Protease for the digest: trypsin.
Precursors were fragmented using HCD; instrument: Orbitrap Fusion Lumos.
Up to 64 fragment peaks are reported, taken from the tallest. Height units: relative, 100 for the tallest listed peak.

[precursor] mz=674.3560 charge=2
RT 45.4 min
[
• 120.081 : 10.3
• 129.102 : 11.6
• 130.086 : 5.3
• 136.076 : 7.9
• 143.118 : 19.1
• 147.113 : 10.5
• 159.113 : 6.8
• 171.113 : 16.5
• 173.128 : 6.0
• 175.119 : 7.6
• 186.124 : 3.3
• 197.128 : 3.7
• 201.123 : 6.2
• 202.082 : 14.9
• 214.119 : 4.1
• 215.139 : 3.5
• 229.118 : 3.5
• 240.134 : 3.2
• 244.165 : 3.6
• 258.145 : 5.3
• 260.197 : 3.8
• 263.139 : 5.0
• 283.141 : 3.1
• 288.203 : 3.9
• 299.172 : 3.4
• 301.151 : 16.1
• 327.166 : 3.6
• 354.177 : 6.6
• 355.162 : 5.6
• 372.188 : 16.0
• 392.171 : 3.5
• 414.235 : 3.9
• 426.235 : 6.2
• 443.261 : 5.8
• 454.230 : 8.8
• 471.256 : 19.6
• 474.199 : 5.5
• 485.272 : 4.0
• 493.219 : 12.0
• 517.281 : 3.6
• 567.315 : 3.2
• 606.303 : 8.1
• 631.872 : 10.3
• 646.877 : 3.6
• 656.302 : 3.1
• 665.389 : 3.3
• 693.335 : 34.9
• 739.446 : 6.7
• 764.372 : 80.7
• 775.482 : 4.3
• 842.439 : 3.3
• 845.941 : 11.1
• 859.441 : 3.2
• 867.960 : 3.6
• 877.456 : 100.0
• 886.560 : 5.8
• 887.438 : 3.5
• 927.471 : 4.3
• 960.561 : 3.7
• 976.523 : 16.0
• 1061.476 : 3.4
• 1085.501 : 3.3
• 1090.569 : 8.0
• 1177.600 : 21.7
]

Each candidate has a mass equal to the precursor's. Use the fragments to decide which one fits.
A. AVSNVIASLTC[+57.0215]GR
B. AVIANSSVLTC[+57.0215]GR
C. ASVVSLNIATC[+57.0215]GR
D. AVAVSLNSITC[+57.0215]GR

A, AVSNVIASLTC[+57.0215]GR.

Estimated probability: 0.99
Identified fragments:
y1 175.119
y3 392.171
y4 493.219
y5 606.303
y6 693.335
y7 764.372
y8 877.456
y9 976.523
y10 1090.569
y11 1177.600
b2 171.113
b3 258.145
b4 372.188
b5 471.256
y8-H2O 859.441
b3-H2O 240.134
b4-H2O 354.177
b4-NH3 355.162
b5-NH3 454.230
b6-NH3 567.315
a2 143.118
a5 443.261
SL-CO internal 173.128
NV-CO internal 186.124
LT-H2O internal 197.128
SL internal 201.123
SN internal 202.082
NV internal 214.119
LT internal 215.139
VSN-H2O internal 283.141
VSN internal 301.151
SNVI internal 414.235